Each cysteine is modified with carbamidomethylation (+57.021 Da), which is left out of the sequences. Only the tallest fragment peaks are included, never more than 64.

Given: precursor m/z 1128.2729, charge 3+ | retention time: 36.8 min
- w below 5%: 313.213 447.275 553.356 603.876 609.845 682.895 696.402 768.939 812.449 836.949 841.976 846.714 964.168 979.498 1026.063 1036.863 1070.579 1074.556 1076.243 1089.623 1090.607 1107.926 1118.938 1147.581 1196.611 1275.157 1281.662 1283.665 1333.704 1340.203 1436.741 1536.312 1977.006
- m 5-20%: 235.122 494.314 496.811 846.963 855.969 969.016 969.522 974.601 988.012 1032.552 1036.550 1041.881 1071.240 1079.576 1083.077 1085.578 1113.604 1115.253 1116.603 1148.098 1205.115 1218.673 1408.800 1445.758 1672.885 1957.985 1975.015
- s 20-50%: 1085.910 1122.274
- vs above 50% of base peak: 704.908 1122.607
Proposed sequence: RRPTPATLVLTSDQSSPEIDEDRIPNPHLK (very strong, 99%)
PTMs: none
Formula: C145H240N44O49
From protein: Protein phosphatase 1 regulatory subunit 1A (PPP1R1A, Q13522)
Residues: 32-61
Measured neutral mass: 3381.797 Da
Order taken from the database: P3-T4, P5-L8, S12-D13, P17-E18, R23-N26, P27-K30
Labelled peaks:
235.122	internal PH
313.213	b2
447.275	b8++
494.314	y4
496.811	b9++
553.356	b10++
603.876	b11++
609.845	y10++
696.402	b13-NH3++
704.908	b13++
768.939	b14++
812.449	b15++
836.949	y14++
846.963	b16-H2O++
855.969	b16++
969.016	b18++
969.522	b18++ iso1
974.601	y8
979.498	y17-NH3++
988.012	y17++
1074.556	b20-NH3++
1076.243	y29+++
1083.077	b20++
1089.623	y9
1122.274	parent-H2O+++
1122.607	parent-NH3+++
1196.611	b22-NH3++
1205.115	b22++
1218.673	y10
1333.704	y11
1408.800	b13
1436.741	y26++
1672.885	y14
1957.985	y17-NH3
1975.015	y17

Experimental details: The sample under study is from Homo sapiens. Proteolysis: trypsin. Spectra were acquired by HCD fragmentation.